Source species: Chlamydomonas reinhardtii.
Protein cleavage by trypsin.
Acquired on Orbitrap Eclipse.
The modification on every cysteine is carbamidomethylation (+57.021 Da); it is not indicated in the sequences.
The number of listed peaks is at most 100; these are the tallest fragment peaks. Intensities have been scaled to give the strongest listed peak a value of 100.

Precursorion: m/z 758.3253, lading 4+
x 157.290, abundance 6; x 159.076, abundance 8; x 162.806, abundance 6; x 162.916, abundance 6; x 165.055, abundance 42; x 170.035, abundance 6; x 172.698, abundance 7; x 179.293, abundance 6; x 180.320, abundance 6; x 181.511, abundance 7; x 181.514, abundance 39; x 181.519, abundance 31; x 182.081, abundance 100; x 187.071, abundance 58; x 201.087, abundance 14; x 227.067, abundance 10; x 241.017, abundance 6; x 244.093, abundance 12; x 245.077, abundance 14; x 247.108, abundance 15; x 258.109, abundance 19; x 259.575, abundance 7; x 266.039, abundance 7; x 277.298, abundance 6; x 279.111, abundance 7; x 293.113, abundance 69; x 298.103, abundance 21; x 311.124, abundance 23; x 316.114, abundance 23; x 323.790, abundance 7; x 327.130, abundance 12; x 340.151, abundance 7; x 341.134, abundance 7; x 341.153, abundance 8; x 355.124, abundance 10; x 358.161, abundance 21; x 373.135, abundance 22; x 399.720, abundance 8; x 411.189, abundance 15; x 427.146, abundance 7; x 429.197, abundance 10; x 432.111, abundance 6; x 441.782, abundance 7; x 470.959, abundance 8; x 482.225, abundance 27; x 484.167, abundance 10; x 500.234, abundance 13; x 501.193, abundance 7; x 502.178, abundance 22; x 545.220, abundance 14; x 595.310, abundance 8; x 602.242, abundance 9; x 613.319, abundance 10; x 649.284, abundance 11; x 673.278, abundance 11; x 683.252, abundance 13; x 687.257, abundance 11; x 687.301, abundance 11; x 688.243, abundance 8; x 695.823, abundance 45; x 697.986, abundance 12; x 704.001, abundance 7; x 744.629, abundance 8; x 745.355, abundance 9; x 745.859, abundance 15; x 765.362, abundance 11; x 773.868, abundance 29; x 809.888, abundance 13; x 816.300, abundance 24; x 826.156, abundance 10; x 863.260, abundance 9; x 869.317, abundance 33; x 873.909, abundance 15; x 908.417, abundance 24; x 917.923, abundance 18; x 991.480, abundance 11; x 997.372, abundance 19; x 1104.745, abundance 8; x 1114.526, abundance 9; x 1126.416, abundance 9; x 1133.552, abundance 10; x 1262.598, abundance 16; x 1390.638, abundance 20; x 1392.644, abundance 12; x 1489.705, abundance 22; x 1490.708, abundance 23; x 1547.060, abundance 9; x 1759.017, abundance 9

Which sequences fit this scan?
EDLAALEKDFEEVGAESAEGAGEGEGEEY
Confidence in the match: 99%

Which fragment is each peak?
182.081 y1
293.113 y2-H2O
187.071 int(EG)
695.823 b12^2
869.317 y8
773.868 b14^2
482.225 b5-H2O
908.417 b17-H2O^2
1490.708 b13 isotope
311.124 y2
316.114 int(EGE)
1489.705 b13
373.135 int(GEGE)
358.161 b3
298.103 int(EGE-H2O)
1390.638 b12
258.109 int(GAE)
997.372 y10
411.189 b4-H2O
745.859 b13^2 isotope
873.909 b16^2
201.087 int(AE)
245.077 b2
683.252 y6
500.234 b5
244.093 int(GEG)
227.067 b2-H2O
613.319 b6
429.197 b4
1126.416 y11
745.355 b13^2
595.310 b6-H2O
159.076 int(SA)
340.151 b3-H2O

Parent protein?
Tubulin alpha-2 chain (TUBA2, P09205), residues 423 to 451; it is shared, with other genes numbering 1.